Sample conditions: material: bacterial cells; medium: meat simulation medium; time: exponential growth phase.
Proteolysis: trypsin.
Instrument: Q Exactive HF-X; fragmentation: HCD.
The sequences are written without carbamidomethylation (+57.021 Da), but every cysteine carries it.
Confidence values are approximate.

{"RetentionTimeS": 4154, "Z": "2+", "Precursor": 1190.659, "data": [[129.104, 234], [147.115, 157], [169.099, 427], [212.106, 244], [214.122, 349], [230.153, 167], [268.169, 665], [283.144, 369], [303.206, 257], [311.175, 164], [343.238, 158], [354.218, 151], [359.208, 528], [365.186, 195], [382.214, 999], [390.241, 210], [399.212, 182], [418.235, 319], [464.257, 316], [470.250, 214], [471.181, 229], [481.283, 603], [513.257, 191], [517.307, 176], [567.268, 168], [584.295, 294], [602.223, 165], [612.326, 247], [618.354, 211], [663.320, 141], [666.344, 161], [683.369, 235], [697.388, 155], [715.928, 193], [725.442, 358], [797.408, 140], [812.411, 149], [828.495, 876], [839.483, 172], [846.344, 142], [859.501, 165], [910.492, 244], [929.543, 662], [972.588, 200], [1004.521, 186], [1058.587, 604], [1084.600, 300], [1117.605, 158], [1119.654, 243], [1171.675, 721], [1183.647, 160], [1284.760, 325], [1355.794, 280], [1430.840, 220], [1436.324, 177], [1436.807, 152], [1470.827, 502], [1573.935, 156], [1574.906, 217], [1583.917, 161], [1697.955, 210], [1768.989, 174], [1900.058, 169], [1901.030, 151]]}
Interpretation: VNPAVMANLDALLETPLTVDGVK
Estimated probability: 98%
Close rivals: none in contention
Calculated mass: 2379.2719 Da
Protein's organism: Carnobacterium divergens
Residues whose order the peaks leave open: V1-N2, P16-L17, G21-V22
Ions assigned:
m/z 382.214: b4
m/z 828.495: y8
m/z 1171.675: y11
m/z 268.169: internal-PAV
m/z 929.543: y9
m/z 1058.587: y10
m/z 481.283: b5
m/z 1470.827: y14
m/z 169.099: internal-PA
m/z 283.144: internal-NPA
m/z 214.122: b2
m/z 1284.760: y12
m/z 418.235: y4
m/z 464.257: b5-NH3
m/z 584.295: internal-PAVMAN
m/z 1355.794: y13
m/z 303.206: y3
m/z 612.326: b6
m/z 212.106: internal-NP
m/z 910.492: b9
m/z 683.369: b7
m/z 129.104: y1-H2O
m/z 470.250: internal-PAVMA
m/z 618.354: y6
m/z 1697.955: y16
m/z 365.186: b4-NH3
m/z 399.212: internal-PAVM
m/z 517.307: y5
m/z 1768.989: y17
m/z 311.175: b3
m/z 1583.917: y15
m/z 147.115: y1
m/z 354.218: a4
m/z 797.408: b8